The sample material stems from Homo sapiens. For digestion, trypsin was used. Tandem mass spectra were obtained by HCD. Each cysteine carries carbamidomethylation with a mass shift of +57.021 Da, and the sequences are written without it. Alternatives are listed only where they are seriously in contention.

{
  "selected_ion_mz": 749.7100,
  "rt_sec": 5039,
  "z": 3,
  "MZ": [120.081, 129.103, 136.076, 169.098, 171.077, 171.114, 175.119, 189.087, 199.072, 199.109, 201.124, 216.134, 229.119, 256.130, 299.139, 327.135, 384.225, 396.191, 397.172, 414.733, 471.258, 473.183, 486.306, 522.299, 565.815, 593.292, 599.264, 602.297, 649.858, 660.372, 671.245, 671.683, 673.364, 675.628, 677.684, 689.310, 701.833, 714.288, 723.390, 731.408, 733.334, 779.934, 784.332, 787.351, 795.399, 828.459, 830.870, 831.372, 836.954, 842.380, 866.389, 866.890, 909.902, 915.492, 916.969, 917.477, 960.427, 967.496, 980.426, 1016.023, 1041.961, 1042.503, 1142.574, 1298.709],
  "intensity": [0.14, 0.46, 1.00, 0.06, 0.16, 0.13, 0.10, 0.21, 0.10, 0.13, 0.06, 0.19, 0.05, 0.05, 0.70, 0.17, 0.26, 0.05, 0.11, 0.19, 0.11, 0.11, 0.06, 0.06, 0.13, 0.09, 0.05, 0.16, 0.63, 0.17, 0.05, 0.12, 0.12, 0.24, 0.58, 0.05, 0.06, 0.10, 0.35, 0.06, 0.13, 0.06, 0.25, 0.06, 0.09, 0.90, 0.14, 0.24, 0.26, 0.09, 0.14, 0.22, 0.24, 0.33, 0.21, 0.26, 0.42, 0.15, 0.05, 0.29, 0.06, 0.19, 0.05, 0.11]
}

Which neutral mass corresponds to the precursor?
2246.108 Da = 3 × (m/z − 1.00728).

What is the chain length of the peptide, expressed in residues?
21 amino acid residues.

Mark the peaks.
175.119 y(1)
486.306 y(4)
660.372 y(6)
731.408 y(7)
828.459 y(8)
414.733 y(8)^2+
915.492 y(9)
522.299 y(10)^2+
565.815 y(11)^2+
1298.709 y(13)
649.858 y(13)^2+
723.390 y(14)^2+
779.934 y(15)^2+
836.954 y(16)^2+
916.969 y(17)^2+
967.496 y(18)^2+
1016.023 y(19)^2+
677.684 y(19)^3+
199.072 b(2)-18
397.172 b(4)-18
671.245 b(6)-18
784.332 b(7)-18
189.087 a(2)
256.130 internal PAS
384.225 internal PASK
471.258 internal PASKS
473.183 internal PTCN
733.334 internal PTCNLF
120.081 imm F
917.477 y(17)^2+ isotope

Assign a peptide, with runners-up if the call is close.
ESPTCNLFPASKSPASSPLTR - 99%